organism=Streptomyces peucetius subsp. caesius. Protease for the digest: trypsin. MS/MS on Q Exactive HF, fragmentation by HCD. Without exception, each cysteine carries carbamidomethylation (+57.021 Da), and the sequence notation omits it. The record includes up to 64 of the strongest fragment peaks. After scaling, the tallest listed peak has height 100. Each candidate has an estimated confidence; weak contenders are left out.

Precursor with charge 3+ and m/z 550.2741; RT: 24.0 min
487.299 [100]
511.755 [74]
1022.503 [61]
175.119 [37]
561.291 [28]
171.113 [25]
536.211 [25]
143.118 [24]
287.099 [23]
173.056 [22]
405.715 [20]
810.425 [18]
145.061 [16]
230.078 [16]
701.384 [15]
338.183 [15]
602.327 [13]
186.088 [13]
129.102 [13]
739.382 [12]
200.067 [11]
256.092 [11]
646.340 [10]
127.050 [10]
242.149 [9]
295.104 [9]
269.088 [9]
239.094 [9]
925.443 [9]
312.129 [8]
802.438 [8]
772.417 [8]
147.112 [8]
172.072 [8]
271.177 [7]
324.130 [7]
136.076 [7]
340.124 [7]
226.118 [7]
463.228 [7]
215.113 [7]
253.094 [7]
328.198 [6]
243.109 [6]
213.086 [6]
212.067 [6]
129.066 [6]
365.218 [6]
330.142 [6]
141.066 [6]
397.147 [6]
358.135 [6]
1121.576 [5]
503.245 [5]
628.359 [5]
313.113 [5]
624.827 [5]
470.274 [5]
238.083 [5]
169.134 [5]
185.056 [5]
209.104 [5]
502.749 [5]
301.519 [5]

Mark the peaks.
m/z 175.119: y1 +R
m/z 487.299: y4 +PSK
m/z 602.327: y5 +D
m/z 739.382: y6 +H
m/z 810.425: y7 +A
m/z 405.715: y7++
m/z 925.443: y8 +D
m/z 463.228: y8++
m/z 1022.503: y9 +P
m/z 511.755: y9++
m/z 1121.576: y10 +V
m/z 561.291: y10++
m/z 646.340: y12++ +GI
m/z 173.056: b2 +DG
m/z 230.078: b3 +G
m/z 287.099: b4 +G
m/z 358.135: b5 +A
m/z 470.274: y4-NH3
m/z 502.749: y9-H2O++
m/z 503.245: y9-NH3++
m/z 212.067: b3-H2O
m/z 269.088: b4-H2O
m/z 340.124: b5-H2O
m/z 397.147: b6-H2O
m/z 145.061: a2
m/z 330.142: a5
m/z 129.066: int GA
m/z 143.118: int GI-CO
m/z 171.113: int GI
m/z 172.072: int GGG
m/z 186.088: int GGA
m/z 209.104: int AH
m/z 213.086: int PD
m/z 242.149: int AGI
m/z 243.109: int GGGA
m/z 253.094: int HD
m/z 324.130: int DAH
m/z 536.211: int PDAHD

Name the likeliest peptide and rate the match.
DGGGAGIVPDAHDPSKR
Confidence: confident
Other possibilities: -

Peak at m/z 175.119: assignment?
The m/z 175.119 peak is y1, meaning the last residue (R), charge 1+.

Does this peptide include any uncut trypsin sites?
Missed sites: 1, after K16.

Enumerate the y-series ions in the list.
y1, y4, y5, y6, y7, y8, y9, y10 and y12.